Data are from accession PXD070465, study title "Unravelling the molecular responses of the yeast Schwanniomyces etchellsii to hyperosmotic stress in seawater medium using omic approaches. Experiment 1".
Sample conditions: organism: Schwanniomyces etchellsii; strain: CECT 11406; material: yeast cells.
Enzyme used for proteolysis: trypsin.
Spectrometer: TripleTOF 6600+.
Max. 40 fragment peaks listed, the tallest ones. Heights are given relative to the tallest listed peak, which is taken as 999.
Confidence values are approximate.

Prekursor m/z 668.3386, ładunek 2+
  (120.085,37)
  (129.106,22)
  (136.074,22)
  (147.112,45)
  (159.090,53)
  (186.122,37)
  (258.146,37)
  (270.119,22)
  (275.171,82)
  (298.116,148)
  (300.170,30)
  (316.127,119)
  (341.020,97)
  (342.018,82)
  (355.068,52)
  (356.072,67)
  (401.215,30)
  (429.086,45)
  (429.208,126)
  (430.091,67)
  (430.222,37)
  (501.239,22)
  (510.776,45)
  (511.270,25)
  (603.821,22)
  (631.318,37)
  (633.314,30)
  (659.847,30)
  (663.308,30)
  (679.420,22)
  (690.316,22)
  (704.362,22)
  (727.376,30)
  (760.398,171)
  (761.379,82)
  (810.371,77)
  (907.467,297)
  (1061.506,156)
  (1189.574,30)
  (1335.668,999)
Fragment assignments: 147.112 y1 +K | 275.171 y2 +Q | 760.398 y7 | 907.467 y8 +F | 510.776 y9^2 +L | 603.821 y10^2 +W | 316.127 b2 +(+42.01)-SW | 429.208 b3 +L | 633.314 b5 +FG | 690.316 b6 +G | 1061.506 b9 +KQD | 1189.574 b10 +Q | 258.146 y2-NH3 | 501.239 y4-NH3 | 298.116 b2-H2O | 401.215 a3 | 1335.668 prec | 186.122 int GK | 300.170 int WL | 159.090 imm. W
What it could be:
1. (+42.01)-SWLFGGKQDQK (prob. 0.99)
Theoretical neutral mass: 1334.6619 Da; Precursor mass error: +0.6 ppm; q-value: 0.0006